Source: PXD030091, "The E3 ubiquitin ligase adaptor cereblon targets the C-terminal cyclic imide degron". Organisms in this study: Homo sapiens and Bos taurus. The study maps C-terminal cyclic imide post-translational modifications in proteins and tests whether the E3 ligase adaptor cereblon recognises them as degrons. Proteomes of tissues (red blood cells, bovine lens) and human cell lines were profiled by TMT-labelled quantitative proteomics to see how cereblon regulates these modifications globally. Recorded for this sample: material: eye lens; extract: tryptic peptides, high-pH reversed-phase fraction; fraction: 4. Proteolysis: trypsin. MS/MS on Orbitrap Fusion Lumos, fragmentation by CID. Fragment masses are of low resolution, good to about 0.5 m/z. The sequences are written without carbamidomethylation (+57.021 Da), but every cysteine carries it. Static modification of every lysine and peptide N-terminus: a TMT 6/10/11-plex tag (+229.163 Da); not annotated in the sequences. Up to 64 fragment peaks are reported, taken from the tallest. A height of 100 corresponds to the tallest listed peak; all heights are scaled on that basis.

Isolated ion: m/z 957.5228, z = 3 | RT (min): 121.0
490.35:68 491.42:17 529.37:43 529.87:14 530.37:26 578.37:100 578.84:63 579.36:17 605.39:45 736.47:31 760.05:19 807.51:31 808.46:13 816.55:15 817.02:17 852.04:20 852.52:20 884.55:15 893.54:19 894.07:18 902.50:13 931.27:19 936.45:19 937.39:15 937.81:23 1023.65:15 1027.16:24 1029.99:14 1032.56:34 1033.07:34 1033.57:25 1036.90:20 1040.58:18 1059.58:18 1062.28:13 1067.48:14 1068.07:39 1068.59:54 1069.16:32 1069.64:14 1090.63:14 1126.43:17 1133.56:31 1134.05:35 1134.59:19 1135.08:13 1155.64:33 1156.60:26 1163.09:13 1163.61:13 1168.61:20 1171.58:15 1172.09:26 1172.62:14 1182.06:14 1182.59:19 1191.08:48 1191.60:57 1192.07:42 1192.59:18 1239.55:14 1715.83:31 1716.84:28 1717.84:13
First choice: LADLIERDHLLLATMEAMN(+0.98)GGK (confidence 0.99)
Mods: deamidation on N19 | Calculated mass: 2869.5447 Da | Precursor error: +0.6 ppm | Matched intensity: 53% | Bonds covered: 13 of 21 | Residues the ladder does not order: L1-D3, L4-E6, H9-L11, G20-K22
Peak annotations: y3 490.35, y4 605.39, y5 736.47, y6 807.51, y7 936.45, y8 1067.48, y9 1168.61, y10 1239.55, y14 1715.83, y19^2 1172.09, b3 529.37, b6 884.55, b7 1040.58, b8 1155.64, b8^2 578.37, b11^2 760.05, b12^2 816.55, b13^2 852.04, b14^2 902.50, b16^2 1033.07, b17^2 1068.07, b18^2 1134.05, b19^2 1191.60, b14-H2O^2 893.54, b7-NH3 or b16-H2O^2 1023.65, b17-NH3^2 or b17-H2O^2 1059.58, y3 13C 491.42, y6 13C 808.46, b8 13C 1156.60, y14 13C 1716.84